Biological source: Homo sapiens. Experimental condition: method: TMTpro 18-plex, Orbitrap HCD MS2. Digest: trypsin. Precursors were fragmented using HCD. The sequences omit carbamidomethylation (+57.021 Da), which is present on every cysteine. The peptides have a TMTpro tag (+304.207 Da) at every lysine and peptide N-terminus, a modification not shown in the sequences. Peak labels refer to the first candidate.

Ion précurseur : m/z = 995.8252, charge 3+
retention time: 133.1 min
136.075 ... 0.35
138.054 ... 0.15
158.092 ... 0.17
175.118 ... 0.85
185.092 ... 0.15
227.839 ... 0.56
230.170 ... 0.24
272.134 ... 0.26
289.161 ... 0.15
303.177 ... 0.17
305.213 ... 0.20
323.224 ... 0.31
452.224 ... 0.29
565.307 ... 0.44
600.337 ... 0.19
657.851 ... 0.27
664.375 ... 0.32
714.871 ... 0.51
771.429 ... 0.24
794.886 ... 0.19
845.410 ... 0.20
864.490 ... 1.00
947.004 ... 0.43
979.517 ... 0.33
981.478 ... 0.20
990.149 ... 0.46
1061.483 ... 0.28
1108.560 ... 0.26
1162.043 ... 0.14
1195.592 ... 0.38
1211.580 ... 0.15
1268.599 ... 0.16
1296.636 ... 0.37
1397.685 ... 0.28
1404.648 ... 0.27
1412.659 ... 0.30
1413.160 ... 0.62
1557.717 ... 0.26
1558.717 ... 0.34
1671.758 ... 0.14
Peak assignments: y1 = 175.12; y2 = 289.16; y3 = 452.22; y4 = 565.31; y5 = 664.38; y7 = 864.49; y8 = 979.52; y9 = 1108.56; y10 = 1195.59; y11 = 1296.64; y12 = 1397.69; y13 = 1557.72; y14 = 1671.76; b8²⁺ = 600.34; b9²⁺ = 657.85; b10²⁺ = 714.87; b11²⁺ = 794.89; b12²⁺ = 845.41; b16²⁺ = 1061.48; y1-NH3 = 158.09; y2-NH3 = 272.13; b4-NH3 = 771.43; precursor-NH3³⁺ = 990.15; PS internal = 185.09; imm. Y = 136.08; intact tag = 305.21; y13 M+1 = 1558.72
First choice: ERPTPSLNN(deam)NCTTSEDSLVLYNR (high)
Precursor mass error: +2.3 ppm
Explained intensity: 71%
Backbone bonds with an ion: 14 of 22
Source protein: Bifunctional glutamate/proline--tRNA ligase (EPRS1, P07814)
Taxon: Homo sapiens
Residues whose order the peaks leave open: E1-N8, S17-L18